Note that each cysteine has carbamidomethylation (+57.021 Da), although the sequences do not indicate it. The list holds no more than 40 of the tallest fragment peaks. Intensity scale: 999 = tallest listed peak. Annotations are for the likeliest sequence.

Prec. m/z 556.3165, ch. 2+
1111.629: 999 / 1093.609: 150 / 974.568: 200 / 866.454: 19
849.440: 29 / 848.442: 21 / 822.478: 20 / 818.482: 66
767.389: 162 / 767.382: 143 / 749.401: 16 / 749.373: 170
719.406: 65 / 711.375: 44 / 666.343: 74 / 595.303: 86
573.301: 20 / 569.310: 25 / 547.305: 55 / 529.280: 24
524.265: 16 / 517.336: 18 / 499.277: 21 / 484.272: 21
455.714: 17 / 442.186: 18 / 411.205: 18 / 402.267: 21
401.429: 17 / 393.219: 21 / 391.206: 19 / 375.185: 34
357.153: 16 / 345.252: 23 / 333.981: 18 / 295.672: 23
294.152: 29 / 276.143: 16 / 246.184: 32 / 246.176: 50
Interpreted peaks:
y2	246.184
b3-H2O	276.143
b3	294.152
y3	345.252
b8-H2O++	375.185
b4	393.219
y5	517.336
b5	524.265
p-H2O++	547.305
b6	595.303
b7	666.343
y7	719.406
b8-H2O	749.373
b8	767.389
y8	818.482
b9-H2O	848.442
b9	866.454
y10	974.568
p	1111.629
Leading candidate: HGVVMAATVVK
Est. probability: 0.99
Modified residues: none
Monoisotopic mass: 1110.6219 Da
Mass error: -3.1 ppm
Bond coverage: 8 of 10
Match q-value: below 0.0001
Organism: Caulobacter vibrioides
Specificity: one end was not made by the enzyme

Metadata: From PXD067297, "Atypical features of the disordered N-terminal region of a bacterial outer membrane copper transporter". Sample organism: Caulobacter vibrioides NA1000. Conditions of this sample: strain: NA1000; medium: PYE. Peptides were produced with trypsin as the protease. The instrument used was timsTOF Pro.